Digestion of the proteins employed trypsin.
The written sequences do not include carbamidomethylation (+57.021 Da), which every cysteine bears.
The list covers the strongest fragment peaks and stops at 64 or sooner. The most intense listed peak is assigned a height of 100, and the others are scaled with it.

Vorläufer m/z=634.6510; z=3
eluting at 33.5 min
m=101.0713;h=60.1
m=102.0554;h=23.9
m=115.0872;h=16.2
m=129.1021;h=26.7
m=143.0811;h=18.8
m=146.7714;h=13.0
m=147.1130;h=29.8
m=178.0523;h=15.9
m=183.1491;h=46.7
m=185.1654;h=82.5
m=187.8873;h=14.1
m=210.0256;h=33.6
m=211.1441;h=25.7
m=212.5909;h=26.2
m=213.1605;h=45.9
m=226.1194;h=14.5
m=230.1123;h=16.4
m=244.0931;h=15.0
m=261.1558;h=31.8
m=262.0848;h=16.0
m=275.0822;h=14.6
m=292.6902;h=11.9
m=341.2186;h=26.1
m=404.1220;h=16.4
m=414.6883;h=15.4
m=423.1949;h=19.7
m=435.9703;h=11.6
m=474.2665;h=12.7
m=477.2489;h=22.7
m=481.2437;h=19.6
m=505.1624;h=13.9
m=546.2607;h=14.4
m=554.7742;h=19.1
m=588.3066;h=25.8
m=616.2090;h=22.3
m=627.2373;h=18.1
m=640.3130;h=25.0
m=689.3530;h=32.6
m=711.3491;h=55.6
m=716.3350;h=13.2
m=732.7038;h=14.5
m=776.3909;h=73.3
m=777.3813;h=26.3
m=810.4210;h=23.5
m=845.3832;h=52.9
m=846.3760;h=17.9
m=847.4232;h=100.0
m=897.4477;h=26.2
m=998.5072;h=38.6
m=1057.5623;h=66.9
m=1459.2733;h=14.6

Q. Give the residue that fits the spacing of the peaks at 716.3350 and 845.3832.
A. The step is 129.0482; glutamate (E) has residue mass 129.0426 and matches it.

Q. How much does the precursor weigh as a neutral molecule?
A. Taking the proton mass 1.00728 off the m/z and then multiplying by 3 gives 1900.931 Da.

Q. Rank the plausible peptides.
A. IVQTCNEPLASTNNVNK
Probability correct: 0.99

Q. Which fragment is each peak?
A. 147.1130 [y1]; 261.1558 [y2]; 474.2665 [y4]; 588.3066 [y5]; 689.3530 [y6]; 776.3909 [y7]; 847.4232 [y8]; 1057.5623 [y10]; 213.1605 [b2]; 341.2186 [b3]; 716.3350 [b6]; 845.3832 [b7]; 129.1021 [y1-H2O]; 185.1654 [a2]; 183.1491 [internal PL-CO]; 211.1441 [internal PL]; 230.1123 [internal QT]; 244.0931 [internal NE]; 262.0848 [internal TC]; 275.0822 [internal CN]; 404.1220 [internal CNE]; 101.0713 [Q immonium]; 102.0554 [E immonium]

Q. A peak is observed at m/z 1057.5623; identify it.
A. The annotation at m/z 1057.5623 is y10, which stands for the last 10 residues (PLASTNNVNK), charge 1+.